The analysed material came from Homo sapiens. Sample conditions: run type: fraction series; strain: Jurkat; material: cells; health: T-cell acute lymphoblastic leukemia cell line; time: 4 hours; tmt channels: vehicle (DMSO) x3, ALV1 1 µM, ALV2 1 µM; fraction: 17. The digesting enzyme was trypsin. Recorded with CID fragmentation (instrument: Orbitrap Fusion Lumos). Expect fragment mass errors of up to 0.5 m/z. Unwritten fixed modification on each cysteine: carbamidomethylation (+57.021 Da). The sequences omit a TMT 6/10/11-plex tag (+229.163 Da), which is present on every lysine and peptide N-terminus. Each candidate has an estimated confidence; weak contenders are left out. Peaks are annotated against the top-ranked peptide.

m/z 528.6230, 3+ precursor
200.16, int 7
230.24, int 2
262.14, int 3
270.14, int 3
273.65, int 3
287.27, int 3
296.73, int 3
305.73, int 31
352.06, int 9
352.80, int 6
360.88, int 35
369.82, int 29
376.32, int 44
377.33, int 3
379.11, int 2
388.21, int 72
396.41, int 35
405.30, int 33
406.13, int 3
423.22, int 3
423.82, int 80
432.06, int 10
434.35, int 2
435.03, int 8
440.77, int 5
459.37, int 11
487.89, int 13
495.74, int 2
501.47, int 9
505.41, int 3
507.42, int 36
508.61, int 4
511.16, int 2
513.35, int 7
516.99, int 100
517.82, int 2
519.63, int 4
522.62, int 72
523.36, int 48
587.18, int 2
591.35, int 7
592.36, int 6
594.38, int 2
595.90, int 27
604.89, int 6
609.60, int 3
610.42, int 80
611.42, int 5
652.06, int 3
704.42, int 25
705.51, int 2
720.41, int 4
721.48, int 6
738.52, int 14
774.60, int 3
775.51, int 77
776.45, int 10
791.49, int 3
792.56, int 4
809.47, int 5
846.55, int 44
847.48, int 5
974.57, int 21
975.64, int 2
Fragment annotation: y1 +K at 376.32 | y2 +M[Oxidation] at 523.36 | y3 +S at 610.42 | y3 2+ at 305.73 | y4 +Q at 738.52 | y4 2+ at 369.82 | y5 +A at 809.47 | y5 2+ at 405.30 | y6 2+ +A at 440.77 | b3 +TME at 591.35 | b4 +L at 704.42 | b5 +A at 775.51 | b5 2+ at 388.21 | b6 +A at 846.55 | b6 2+ at 423.82 | b7 +Q at 974.57 | b7 2+ at 487.89 | b9 2+ +SM[Oxidation] at 604.89 | y4-H2O at 720.41 | y4-NH3 at 721.48 | y5-H2O at 791.49 | y6-H2O 2+ at 432.06 | b9-H2O 2+ at 595.90 | a2 at 434.35 | y1 iso1 at 377.33 | y3 iso1 at 611.42 | b4 iso1 at 705.51 | b5 iso1 at 776.45 | b6 iso1 at 847.48
Sequences that fit:
* TMELAAQSM[Oxidation]K (99%)
PTMs: oxidation on M9; Intensity explained: 64%; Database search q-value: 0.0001; Species: Homo sapiens; Observed mass: 1582.847 Da